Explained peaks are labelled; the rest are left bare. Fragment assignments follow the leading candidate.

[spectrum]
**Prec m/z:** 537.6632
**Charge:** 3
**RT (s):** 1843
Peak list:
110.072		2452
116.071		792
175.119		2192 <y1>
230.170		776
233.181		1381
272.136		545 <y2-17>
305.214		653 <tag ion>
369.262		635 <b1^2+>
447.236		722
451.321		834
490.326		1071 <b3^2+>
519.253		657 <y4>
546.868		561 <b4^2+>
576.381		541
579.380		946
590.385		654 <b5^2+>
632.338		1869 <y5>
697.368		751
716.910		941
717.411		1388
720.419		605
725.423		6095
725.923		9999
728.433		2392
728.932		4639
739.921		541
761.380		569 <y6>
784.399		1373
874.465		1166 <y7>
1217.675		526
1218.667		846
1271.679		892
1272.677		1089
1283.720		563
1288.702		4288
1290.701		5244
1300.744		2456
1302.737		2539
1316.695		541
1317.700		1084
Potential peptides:
1. [+304.2071]-K[+304.2071]LELSE[+14.0157]NR (40%)
2. something unlisted (60%)
Observed mass: 1609.968 Da

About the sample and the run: This sample is of Homo sapiens origin. Recorded for this sample: material: cells; health: childhood B cell precursor acute lymphoblastic leukemia; extract: soluble protein after heat treatment; fraction: 56. Peptides were generated by digestion with trypsin. Acquisition details: instrument Q Exactive HF, fragmentation HCD.